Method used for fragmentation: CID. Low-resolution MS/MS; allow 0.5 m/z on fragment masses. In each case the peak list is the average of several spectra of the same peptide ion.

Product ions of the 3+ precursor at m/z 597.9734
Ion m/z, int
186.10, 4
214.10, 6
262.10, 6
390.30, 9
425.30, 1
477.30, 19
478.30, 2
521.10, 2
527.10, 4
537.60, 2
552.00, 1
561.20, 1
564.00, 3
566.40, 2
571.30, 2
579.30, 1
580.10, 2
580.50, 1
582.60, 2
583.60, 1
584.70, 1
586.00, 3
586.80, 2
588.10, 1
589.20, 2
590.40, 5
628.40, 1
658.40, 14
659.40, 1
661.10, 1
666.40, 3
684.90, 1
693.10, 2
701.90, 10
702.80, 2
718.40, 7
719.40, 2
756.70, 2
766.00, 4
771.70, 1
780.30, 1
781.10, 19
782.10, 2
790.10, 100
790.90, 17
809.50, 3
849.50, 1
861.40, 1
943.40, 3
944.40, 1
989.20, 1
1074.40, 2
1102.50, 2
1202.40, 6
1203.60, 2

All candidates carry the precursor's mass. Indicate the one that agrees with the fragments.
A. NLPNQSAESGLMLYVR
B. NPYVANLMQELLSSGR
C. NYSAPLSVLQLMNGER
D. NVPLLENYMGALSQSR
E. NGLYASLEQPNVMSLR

D: NVPLLENYMGALSQSR.

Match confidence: 99%
Peak labels: y2 = 262.10 | y3 = 390.30 | y4 = 477.30 | y5 = 590.40 | y7 = 718.40 | y10^2+ = 564.00 | y14^2+ = 790.10 | b2 = 214.10 | b6 = 666.40 | b8 = 943.40 | b11 = 1202.40 | b12^2+ = 658.40 | b13^2+ = 701.90 | b14^2+ = 766.00 | b15^2+ = 809.50 | y14-18^2+ = 781.10 | a2 = 186.10 | y4 M+1 = 478.30 | y7 M+1 = 719.40 | b8 M+1 = 944.40 | b11 M+1 = 1203.60